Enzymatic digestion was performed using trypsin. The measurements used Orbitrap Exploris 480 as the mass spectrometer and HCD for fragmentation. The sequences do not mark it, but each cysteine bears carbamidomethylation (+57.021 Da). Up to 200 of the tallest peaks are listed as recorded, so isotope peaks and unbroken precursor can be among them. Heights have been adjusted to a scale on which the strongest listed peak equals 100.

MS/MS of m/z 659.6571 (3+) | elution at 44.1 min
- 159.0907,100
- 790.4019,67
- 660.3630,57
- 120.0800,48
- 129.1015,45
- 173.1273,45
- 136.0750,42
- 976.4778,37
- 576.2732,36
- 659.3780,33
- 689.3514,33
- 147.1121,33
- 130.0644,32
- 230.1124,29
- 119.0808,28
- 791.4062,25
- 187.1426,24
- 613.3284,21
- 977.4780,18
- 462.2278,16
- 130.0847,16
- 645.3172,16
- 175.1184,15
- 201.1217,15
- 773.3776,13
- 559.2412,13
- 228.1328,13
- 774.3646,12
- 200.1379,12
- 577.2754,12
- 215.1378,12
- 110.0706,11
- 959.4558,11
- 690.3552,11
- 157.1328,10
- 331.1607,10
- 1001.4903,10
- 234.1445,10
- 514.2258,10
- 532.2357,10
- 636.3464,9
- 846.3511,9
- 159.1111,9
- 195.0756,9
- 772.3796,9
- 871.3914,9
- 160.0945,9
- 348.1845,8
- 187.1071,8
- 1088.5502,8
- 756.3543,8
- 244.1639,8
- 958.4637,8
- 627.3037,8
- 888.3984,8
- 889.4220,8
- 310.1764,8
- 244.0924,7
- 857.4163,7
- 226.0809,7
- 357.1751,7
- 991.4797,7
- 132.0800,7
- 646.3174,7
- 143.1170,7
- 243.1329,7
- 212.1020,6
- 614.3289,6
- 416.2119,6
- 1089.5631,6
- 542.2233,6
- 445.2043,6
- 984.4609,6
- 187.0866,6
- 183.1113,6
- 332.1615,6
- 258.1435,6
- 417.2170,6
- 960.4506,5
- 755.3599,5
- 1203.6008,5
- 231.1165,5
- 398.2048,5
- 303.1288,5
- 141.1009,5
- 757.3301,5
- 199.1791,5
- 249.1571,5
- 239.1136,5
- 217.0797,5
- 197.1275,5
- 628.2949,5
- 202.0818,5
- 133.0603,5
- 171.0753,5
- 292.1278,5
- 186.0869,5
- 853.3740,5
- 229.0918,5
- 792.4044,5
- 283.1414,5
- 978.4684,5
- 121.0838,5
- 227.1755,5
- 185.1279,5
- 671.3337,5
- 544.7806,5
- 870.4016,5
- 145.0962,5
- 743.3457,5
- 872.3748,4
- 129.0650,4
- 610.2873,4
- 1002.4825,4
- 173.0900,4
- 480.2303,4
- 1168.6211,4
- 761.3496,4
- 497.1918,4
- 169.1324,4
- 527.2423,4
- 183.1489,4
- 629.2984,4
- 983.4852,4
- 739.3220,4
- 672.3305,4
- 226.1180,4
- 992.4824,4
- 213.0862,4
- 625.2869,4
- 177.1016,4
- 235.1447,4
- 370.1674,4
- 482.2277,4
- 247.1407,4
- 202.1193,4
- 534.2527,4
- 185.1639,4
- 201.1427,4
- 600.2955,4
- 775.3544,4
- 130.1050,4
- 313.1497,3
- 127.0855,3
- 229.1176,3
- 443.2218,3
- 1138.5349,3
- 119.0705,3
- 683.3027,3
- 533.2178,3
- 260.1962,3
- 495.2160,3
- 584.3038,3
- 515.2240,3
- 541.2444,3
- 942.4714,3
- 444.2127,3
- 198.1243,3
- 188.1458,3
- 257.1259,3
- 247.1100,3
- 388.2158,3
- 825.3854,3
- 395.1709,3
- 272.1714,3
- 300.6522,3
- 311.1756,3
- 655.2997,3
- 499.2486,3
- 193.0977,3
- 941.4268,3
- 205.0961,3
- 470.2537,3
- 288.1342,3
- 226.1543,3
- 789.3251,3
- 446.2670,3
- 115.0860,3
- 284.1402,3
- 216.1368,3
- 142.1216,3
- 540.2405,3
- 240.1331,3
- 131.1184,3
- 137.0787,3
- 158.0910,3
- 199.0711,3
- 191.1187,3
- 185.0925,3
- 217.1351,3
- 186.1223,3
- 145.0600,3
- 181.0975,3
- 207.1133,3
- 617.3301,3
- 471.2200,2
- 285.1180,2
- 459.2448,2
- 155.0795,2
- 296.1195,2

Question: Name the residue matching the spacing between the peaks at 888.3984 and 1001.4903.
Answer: That is a gap of 113.0919, so it matches leucine or isoleucine (L/I) (residue mass 113.0841).

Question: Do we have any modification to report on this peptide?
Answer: No, none to report.

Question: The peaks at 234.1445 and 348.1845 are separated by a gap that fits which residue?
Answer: Observed 114.0400, residue mass 114.0429, matched to asparagine (N).

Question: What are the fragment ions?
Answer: y1 +K (147.11) | y2 +S (234.14) | y3 +N (348.18) | y4 +N (462.23) | y5 +N (576.27) | y6 +L (689.35) | y7 +T (790.40) | y8 +W (976.48) | y10 +NL (1203.60) | b2 +TQ (230.11) | b3 +T (331.16) | b5 +SN (532.24) | b6 +I (645.32) | b7 +E (774.36) | b8 +N (888.40) | b9 +L (1001.49) | y1-H2O (129.10) | y1-NH3 (130.08) | y2-H2O (216.14) | y4-H2O (444.21) | y4-NH3 (445.20) | y5-NH3 (559.24) | y6-H2O (671.33) | y7-H2O (772.38) | y7-NH3 (773.38) | y8-H2O (958.46) | y8-NH3 (959.46) | y8-NH3²⁺ (480.23) | b2-H2O (212.10) | b2-NH3 (213.09) | b3-H2O (313.15) | b5-H2O (514.23) | b6-H2O (627.30) | b6-NH3 (628.29) | b7-H2O (756.35) | b7-NH3 (757.33) | b8-H2O (870.40) | b8-NH3 (871.39) | b9-H2O (983.49) | b9-NH3 (984.46) | a2 (202.12) | int(TL-CO) (187.14) | int(TL-H2O) (197.13) | int(NI-CO) (200.14) | int(SN) (202.08) | int(TL) (215.14) | int(EN-H2O) (226.08) | int(NI) (228.13) | int(NN) (229.09) | int(IE) (243.13) | int(EN) (244.09) | int(TSN-H2O) (285.12) | int(WT) (288.13) | int(TSN) (303.13) | int(NIE) (357.18) | int(TSNI) (416.21) | int(TLNN) (443.22) | int(NIEN) (471.22) | immonium W (159.09) | y1-H2O isotope (130.11) | immonium W isotope (160.09) | int(TL-CO) isotope (188.15) | int(NI-CO) isotope (201.14) | b2 isotope (231.12) | y5 isotope (577.28) | b6-NH3 isotope (629.30) | b6 isotope (646.32) | y6 isotope (690.36) | y7 isotope (791.41) | y7 2nd isotope (792.40) | y8-NH3 isotope (960.45) | y8 isotope (977.48)

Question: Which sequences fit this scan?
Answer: TQTSNIENLWTLNNNSK, 0.99

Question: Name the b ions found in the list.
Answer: b2, b3, b5, b6, b7, b8 and b9.

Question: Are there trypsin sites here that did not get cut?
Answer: No site was missed.

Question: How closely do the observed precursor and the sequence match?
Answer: We calculate m/z 659.6606, so the error is -5.3 ppm.